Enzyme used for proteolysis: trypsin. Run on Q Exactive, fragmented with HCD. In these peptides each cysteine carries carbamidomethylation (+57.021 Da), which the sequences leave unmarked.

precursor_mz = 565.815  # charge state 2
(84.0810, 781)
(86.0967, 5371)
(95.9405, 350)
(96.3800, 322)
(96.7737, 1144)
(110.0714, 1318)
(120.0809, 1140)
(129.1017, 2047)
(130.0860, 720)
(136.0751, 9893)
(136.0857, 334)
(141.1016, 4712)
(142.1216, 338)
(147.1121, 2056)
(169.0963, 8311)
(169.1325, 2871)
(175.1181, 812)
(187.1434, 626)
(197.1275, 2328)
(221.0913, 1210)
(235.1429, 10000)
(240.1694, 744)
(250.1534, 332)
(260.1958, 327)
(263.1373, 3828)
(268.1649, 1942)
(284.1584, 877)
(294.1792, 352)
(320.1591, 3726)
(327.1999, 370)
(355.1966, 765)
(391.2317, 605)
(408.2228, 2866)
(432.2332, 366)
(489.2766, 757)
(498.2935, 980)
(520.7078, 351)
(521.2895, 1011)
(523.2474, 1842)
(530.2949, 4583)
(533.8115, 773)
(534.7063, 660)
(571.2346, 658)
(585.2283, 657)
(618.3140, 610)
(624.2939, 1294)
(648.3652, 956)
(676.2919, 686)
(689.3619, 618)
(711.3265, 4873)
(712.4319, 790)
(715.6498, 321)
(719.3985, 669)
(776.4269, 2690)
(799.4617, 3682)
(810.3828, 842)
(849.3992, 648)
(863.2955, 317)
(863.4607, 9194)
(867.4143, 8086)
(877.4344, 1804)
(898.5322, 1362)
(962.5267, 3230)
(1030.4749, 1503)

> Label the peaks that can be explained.
y1 +K = 147.1121 | y2 +I = 260.1958 | y6 = 648.3652 | y7 +A = 719.3985 | y8 +G = 776.4269 | y9 +S = 863.4607 | y9++ = 432.2332 | y10 +V = 962.5267 | y11++ +P = 530.2949 | b2 +AP = 169.0963 | b3 +V = 268.1649 | b4 +S = 355.1966 | y1-H2O = 129.1017 | y1-NH3 = 130.0860 | y8-CH4SO = 712.4319 | y9-CH4SO = 799.4617 | y10-CH4SO = 898.5322 | y11-CH4SO++ = 498.2935 | y11-H2O++ = 521.2895 | b3-H2O = 250.1534 | a2 = 141.1016 | a3 = 240.1694 | a4 = 327.1999 | p-CH4SO++ = 533.8115 | internal PVS = 284.1584 | immonium K-NH3 = 84.0810 | immonium L/I = 86.0967

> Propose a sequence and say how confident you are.
APVSGAAM(+15.99)GLIK
Est. probability: 99%
Not ruled out: -

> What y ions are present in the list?
y1, y2, y6, y7, y8, y9, y10 and y11.

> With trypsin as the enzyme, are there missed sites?
Missed sites: 0.